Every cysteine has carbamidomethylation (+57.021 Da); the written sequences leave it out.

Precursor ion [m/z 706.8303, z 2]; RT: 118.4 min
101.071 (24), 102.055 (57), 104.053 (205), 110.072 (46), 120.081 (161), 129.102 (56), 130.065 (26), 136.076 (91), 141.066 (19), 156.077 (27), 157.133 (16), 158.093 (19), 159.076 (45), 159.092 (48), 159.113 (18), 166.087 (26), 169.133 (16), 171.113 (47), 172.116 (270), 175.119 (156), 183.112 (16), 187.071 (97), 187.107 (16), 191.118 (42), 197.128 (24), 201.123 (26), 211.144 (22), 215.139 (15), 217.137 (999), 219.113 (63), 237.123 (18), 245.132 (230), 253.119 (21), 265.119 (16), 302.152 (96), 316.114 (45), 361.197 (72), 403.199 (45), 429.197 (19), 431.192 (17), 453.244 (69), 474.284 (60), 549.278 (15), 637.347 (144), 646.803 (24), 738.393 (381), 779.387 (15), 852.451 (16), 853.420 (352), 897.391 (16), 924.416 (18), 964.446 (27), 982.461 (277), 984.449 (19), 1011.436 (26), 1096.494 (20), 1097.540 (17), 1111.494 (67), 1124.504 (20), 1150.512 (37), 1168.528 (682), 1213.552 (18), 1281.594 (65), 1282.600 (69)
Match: MLGEEN(deam)TYLWR
Conf.: 0.99
Alternatives: -
Chemical formula: C63H93N15O20S
Intensity explained: 78%
From protein: Solute carrier family 25 member 3 (SLC25A3, Q00325)
Measured neutral mass: 1411.646 Da
Stretches of unproven order: none
Peaks accounted for:
- 102.06: imm E
- 104.05: imm M
- 136.08: imm Y
- 158.09: y1-NH3
- 159.08: int GE-CO
- 159.09: imm W
- 171.11: int LG
- 175.12: y1
- 187.07: int GE
- 217.14: a2
- 237.12: int TY-CO
- 245.13: b2
- 265.12: int TY
- 302.15: b3
- 316.11: int GEE
- 361.20: y2
- 403.20: a4
- 429.20: int LGEE
- 431.19: b4
- 474.28: y3
- 637.35: y4
- 738.39: y5
- 853.42: y6
- 964.45: y7-H2O
- 982.46: y7
- 1111.49: y8
- 1150.51: y9-H2O
- 1168.53: y9
- 1281.59: y10
- 1282.60: y10 iso1

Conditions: The analysed material came from Homo sapiens. Conditions of this sample: method: Q Exactive, LC-MS/MS. These are HCD spectra.